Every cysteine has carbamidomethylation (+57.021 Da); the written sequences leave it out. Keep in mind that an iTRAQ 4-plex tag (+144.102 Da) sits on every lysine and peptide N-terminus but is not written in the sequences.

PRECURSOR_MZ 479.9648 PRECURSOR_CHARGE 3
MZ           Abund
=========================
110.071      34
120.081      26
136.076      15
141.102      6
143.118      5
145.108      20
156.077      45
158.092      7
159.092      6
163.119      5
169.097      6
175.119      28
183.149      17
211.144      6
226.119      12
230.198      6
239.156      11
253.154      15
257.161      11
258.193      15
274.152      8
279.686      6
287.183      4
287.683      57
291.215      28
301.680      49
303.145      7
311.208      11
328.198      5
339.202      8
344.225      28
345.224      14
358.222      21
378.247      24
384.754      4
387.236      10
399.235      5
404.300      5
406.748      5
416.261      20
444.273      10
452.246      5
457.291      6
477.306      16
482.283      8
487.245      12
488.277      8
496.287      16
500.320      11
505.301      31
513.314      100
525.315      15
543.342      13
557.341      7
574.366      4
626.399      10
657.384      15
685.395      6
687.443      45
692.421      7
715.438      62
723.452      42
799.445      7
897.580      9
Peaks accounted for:
  513.31 y5
  715.44 b5
  301.68 b4++
  687.44 a5
  723.45 y7
  505.30 b3
  175.12 y1
  120.08 imm F
  358.22 b5++
  145.11 tag ion
  416.26 y4
  183.15 internal PL-CO
  496.29 y5-NH3
  477.31 a3
  253.15 b3++
  345.22 y3
  226.12 internal PAG
  257.16 y5++
  626.40 y6
  339.20 internal LPAG
  488.28 b3-NH3
  158.09 y1-NH3
  169.10 internal PA
  211.14 internal PL
  141.10 internal PA-CO
  328.20 y3-NH3
  406.75 b6++
  399.24 y4-NH3
Suggested sequence: RGFPLPLPAGIR
Confidence in the match: 99%
Mods: only the fixed ones
Elemental formula: C65[13C]3H112N19[15N]O14
Monoisotopic mass: 1436.8738 Da
Error: -0.8 ppm
Backbone bonds with an ion: 8 of 11
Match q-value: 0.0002
Species: Mus musculus
Precursor neutral mass: 1436.873 Da

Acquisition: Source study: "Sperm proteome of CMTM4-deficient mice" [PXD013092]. Sample source (organism): Mus musculus. Recorded for this sample: material: sperm; itraq mix: Cmtm4 knockout and wild type. Digested with trypsin. Instrument for these spectra: Q Exactive.